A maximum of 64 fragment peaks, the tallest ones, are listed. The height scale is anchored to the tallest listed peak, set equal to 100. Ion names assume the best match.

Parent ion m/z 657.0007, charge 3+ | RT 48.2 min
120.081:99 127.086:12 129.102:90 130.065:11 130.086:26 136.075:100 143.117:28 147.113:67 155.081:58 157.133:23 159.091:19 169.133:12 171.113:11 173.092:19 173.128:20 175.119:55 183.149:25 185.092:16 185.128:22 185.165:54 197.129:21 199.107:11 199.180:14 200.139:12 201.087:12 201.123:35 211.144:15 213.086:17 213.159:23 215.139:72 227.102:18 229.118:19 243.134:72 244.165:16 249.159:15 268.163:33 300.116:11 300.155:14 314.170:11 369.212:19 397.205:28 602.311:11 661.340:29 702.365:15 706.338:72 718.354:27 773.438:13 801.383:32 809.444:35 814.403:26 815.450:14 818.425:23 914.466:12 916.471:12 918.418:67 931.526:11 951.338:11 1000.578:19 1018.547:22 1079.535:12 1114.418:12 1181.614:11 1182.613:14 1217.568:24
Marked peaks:
| m/z | ion |
|---|---|
| 120.081 | Imm-F |
| 136.075 | Imm-Y |
| 175.119 | y1 |
| 200.139 | y3-NH3 2+ |
| 215.139 | a2 |
| 243.134 | b2 |
| 300.116 | int PDS |
| 814.403 | y14 2+ |
| 818.425 | y7 |
| 931.526 | y8 |
| 1018.547 | y9 |
| 1181.614 | y10 |
| 1182.613 | y10 M+1 |
Interpretation: IEVPDSFYSLSADEIKR (90%)
Mods: none
Mass error: -1.9 ppm

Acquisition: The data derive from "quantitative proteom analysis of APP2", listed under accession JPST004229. The sample material stems from Arabidopsis thaliana. Enzyme used for proteolysis: trypsin. Measured on Orbitrap Exploris 480 (HCD).